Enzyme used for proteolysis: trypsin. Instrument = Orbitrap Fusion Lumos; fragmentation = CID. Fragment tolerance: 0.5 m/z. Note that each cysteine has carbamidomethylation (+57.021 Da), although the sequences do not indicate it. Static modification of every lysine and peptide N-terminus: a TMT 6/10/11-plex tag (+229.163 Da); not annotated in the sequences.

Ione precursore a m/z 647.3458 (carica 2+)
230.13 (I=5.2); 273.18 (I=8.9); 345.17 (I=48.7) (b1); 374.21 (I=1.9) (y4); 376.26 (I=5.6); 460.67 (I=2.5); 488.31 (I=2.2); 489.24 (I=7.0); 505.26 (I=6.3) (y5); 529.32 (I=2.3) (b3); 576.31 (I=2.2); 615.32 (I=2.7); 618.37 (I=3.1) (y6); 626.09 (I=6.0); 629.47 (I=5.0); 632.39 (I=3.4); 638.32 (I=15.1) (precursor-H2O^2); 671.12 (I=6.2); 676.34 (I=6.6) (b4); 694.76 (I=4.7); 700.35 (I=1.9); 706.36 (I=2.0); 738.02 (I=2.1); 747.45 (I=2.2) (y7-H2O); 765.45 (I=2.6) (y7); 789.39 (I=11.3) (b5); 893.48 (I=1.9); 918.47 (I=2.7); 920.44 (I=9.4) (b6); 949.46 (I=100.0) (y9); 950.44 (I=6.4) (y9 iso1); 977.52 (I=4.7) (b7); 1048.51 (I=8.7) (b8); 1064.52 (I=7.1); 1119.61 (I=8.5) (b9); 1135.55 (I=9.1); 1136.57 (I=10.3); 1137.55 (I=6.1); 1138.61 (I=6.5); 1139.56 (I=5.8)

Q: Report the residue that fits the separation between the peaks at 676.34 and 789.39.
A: The interval measures 113.05 and matches leucine or isoleucine (L/I), residue mass 113.08.

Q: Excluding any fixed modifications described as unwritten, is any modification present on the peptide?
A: No, none.

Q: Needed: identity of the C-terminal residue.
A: R = arginine.

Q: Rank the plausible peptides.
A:
#1 DPSFLMGAAR - high, 99%